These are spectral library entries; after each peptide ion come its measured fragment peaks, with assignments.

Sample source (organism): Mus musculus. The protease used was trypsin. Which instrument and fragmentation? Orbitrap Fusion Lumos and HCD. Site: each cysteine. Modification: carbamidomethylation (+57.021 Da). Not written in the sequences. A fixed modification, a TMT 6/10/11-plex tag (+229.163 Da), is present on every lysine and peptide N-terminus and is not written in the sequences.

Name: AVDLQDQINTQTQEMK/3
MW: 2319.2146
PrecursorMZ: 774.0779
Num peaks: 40
175.1187 8
212.1026 6 TQ-H2O internal
213.0866 6
216.0975 8 NT internal
227.0658 6
230.1132 9 TQ internal
230.1698 48 intact tag
244.0924 14 QD internal
273.2119 5 a1+
301.2068 11 b1+
315.2590 6
343.2537 10
376.2751 45 y1+
400.2750 18 b2+
507.3153 37 y2+
515.3019 100 b3+
618.3481 6 y3-H2O+
628.3856 45 b4+
636.3577 29 y3+
642.3639 6
645.4122 8
714.4234 6
728.4486 7 a5+
743.4142 6
747.3901 11 y4-NH3+
756.4434 32 b5+
764.4161 19 y4+
865.4637 29 y5+
871.4706 63 b6+
888.4972 10
971.5330 10 a7+
976.4963 7 y6-NH3+
993.5200 6 y6+
999.5289 46 b7+
1031.4606 6
1112.6151 8 b8+
1202.5920 6
1208.6097 7 y8+
1389.6473 5
1390.6677 6
Est. probability: 0.99

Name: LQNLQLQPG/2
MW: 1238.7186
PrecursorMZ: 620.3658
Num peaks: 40
120.0808 4
169.0971 4
173.0920 70 y2+
186.1236 20
197.1282 5
209.0919 10
230.1700 26 intact tag
242.1497 10 LQ internal
248.1807 4
279.1339 4
283.1397 8 y3-H2O+
293.1813 7
315.2593 7 a1+
327.2128 4
328.1137 7
343.2540 21 b1+
349.7230 5
376.2753 11
399.1876 4
427.1816 6
433.2966 4
471.3124 28 b2+
534.3457 4
540.2665 4
557.3605 9 a3+
585.3551 100 b3+
668.3231 4
670.4443 22 a4+
698.4390 52 b4+
706.3964 4
715.4655 13
798.5029 17 a5+
809.4714 5 b5-NH3+
826.4976 100 b5+
911.5873 7 a6+
939.5812 22 b6+
956.6089 10
1026.5806 3
1039.6465 4 a7+
1067.6407 10 b7+
Est. probability: 0.99

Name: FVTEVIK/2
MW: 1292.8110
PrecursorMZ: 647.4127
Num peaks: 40
176.1594 4
186.1527 4
188.1595 7
230.1700 100 intact tag
248.1805 10
255.1449 5
330.1662 6 VTE internal
349.2433 24 a1+
376.2753 53 y1+
377.2382 50 b1+
400.2757 4
425.2651 5
425.7664 6
448.3120 10 a2+
476.3067 30 b2+
489.3593 30 y2+
543.3344 4
577.3542 17 b3+
588.4274 22 y3+
625.3983 4
638.4059 4 precursor-H2O++
678.4022 9 a4+
688.3860 5 b4-H2O+
706.3964 54 b4+
717.4699 13 y4+
729.3969 7
752.3715 10
777.4699 9 a5+
805.4647 44 b5+
818.5176 35 y5+
876.4637 6
917.5865 26 y6+
918.5468 17 b6+
936.5580 5
1064.6536 15
1135.6910 16
1136.6910 44
1137.5785 7
1138.7000 32
1139.5872 7
Est. probability: 0.99

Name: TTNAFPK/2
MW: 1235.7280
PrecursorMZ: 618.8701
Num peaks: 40
136.0756 8
175.1187 11
178.3063 19
178.3125 7
188.1593 9
230.1131 9
230.1700 100 intact tag
234.1233 7
248.1806 24
280.6652 7
301.2427 7
303.1771 21
303.2226 9 a1+
331.2176 13 b1+
358.2285 7
363.7018 8
376.2754 45 y1+
432.2637 9 b2+
473.3279 98 y2+
477.3230 23
518.2587 8
546.3092 18 b3+
549.7824 8
578.3710 10
589.3495 18
590.4059 9
596.8578 8
610.3564 10 precursor-NH3++
613.3144 20
726.3984 8
736.4187 22 a5+
764.4119 42 b5+
807.3491 7
820.3698 7
876.3699 7
906.5225 10 y6+
965.4184 7
1078.6146 14
1079.6130 25
1081.6213 18
Est. probability: 0.98